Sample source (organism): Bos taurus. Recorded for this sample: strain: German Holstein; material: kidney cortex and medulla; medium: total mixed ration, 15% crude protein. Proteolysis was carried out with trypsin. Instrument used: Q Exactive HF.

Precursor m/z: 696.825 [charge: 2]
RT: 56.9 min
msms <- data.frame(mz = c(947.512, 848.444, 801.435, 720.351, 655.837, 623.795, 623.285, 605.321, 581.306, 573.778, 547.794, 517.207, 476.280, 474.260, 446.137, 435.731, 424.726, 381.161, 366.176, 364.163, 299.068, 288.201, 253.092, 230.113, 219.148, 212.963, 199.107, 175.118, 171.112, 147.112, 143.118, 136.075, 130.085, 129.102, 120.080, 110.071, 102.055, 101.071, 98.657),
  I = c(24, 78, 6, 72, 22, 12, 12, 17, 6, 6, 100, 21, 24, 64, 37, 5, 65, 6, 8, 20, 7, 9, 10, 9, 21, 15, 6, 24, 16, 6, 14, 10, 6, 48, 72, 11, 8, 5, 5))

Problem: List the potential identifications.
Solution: FC[Trioxidation]FVKDESTLR (prob. 90%)

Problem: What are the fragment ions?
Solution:
ion	m/z
Imm-E	102.055
Imm-F	120.080
y1	175.118
y2	288.201
b2	299.068
y7(2+)	424.726
b3	446.137
y8(2+)	474.260
y4	476.280
y9(2+)	547.794
y5	605.321
y10(2+)	623.285
y6	720.351
y7	848.444
y8	947.512

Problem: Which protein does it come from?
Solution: Kynurenine--oxoglutarate transaminase 1 (CCBL1, A0JN49), residues 400 to 410; it is shared, with other genes numbering 1.